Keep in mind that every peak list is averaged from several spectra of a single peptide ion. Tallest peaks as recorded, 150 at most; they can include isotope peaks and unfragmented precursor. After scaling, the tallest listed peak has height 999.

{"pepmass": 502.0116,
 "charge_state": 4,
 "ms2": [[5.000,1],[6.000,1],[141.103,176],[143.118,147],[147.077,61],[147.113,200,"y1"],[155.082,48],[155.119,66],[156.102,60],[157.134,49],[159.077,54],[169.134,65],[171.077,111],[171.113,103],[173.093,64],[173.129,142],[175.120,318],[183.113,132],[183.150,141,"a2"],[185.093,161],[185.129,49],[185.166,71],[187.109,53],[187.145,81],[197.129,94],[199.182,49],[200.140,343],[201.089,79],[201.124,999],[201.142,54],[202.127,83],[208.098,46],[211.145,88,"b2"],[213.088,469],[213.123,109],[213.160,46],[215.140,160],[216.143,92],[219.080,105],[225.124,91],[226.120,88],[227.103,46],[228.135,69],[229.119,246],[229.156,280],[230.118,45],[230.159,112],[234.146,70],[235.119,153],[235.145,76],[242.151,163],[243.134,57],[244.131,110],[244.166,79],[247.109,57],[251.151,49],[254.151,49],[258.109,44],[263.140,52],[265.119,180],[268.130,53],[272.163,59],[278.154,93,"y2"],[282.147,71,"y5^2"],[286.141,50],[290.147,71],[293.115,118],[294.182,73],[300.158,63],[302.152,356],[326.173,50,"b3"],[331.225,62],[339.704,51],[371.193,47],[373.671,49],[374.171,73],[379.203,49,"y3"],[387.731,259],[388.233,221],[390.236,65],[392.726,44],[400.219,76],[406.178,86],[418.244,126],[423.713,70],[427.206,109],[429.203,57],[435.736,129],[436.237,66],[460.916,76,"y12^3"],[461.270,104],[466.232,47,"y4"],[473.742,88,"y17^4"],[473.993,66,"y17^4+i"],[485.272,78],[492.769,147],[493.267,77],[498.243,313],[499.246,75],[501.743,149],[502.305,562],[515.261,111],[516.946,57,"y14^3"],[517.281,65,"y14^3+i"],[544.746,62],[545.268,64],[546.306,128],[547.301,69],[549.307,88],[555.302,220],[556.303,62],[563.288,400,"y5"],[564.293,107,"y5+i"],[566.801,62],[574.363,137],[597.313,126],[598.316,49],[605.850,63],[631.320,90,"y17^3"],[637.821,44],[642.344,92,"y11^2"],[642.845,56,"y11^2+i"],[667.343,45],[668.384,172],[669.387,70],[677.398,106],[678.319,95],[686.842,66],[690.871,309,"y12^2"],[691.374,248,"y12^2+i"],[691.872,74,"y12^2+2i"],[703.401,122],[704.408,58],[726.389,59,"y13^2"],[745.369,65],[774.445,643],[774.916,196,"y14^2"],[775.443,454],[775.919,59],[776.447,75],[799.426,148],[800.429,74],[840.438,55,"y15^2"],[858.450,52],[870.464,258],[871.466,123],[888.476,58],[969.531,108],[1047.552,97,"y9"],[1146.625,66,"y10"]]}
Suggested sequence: LPDMPAPHVENLKPSTMK
Est. probability: 99%
Competing matches: nothing close
Calculated monoisotopic mass: 2004.0173 Da
Bonds covered: 14 of 17
Residues whose order the peaks leave open: E10-K13

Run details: The sample is from Escherichia coli. Fragmented using HCD.